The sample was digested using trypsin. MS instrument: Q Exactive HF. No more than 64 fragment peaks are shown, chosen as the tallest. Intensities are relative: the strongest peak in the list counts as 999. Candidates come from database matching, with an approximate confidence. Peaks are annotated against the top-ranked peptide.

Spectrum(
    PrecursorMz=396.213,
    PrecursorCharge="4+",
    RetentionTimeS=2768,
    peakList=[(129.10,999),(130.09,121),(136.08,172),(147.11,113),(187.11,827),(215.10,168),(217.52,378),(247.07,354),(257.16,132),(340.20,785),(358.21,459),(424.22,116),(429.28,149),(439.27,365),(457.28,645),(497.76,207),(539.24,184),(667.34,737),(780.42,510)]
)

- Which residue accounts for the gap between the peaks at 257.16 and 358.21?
  Gap 101.05: threonine (T), residue mass 101.05.

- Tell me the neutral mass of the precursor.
  By the relation M = (m/z − 1.00728) × 4, M is 1580.823 Da.

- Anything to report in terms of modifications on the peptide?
  Modifications to report: none.

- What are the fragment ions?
  147.11 is y1 +K, 424.22 is y3 +NY, 539.24 is y4 +D, 667.34 is y5 +K, 780.42 is y6 +L, 497.76 is y8(2+) +DV, 257.16 is b3 +KGA, 358.21 is b4 +T, 457.28 is b5 +V, 129.10 is y1-18, 130.09 is y1-17, 340.20 is b4-18, 439.27 is b5-18, 429.28 is a5, 187.11 is internal DV-28, 215.10 is internal DV, 247.07 is internal MD, 136.08 is imm Y

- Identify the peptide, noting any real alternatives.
  KGATVMDVLKDNYK
Confidence: confident, 99%

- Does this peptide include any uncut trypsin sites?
  Yes; the enzyme missed 2, after K1 and K10.

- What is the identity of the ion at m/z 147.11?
  Ion: y1. m/z: 147.11. Corresponds to the last residue (K), charge 1+.

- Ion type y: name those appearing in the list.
  y1, y3, y4, y5, y6 and y8.